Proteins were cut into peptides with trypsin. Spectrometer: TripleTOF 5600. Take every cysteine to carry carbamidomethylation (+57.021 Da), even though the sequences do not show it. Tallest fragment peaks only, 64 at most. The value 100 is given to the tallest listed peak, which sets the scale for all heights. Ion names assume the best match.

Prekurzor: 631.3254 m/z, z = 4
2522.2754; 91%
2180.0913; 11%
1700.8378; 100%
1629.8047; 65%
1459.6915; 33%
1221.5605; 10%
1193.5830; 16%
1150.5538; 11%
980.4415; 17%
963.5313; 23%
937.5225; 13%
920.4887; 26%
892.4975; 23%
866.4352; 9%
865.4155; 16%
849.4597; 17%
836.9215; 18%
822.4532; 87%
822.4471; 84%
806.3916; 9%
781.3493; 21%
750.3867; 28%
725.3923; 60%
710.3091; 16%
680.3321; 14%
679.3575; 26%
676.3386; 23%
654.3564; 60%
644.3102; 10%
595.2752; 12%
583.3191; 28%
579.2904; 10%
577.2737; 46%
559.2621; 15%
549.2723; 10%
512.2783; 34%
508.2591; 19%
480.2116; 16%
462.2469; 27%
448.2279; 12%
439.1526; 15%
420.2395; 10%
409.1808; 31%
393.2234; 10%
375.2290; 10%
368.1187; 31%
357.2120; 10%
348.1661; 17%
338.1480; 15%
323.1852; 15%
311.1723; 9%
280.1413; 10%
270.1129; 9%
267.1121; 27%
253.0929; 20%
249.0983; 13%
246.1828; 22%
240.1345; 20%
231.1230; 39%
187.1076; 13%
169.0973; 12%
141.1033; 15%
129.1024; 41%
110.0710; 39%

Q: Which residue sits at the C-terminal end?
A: Lysine [K].

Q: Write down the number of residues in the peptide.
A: 25 residues.

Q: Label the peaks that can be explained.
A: imm H (110.0710), y1-H2O (129.1024), internal-AP-CO (141.1033), internal-AP (169.0973), a2 (187.1076), internal-APA (240.1345), y2 (246.1828), internal-HN[Deamidated] (253.0929), internal-AAH (280.1413), internal-APAA (311.1723), internal-AHE (338.1480), y3-H2O (357.2120), internal-HN[Deamidated]D (368.1187), y3 (375.2290), internal-AAHE (409.1808), internal-PAAAH (448.2279), b4-H2O (462.2469), y4 (512.2783), b5-H2O (577.2737), y5 (583.3191), b5 (595.2752), y6 (654.3564), b6 (710.3091), y7 (725.3923), b7 (781.3493), b16-H2O++ (806.3916), y8 (822.4471), b14 (1459.6915), b16 (1629.8047), b17 (1700.8378), y22 (2180.0913), p (2522.2754)

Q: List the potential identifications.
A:
* DVKHN[Deamidated]DAPGVRPGDLGAPAAAHEVK: 95%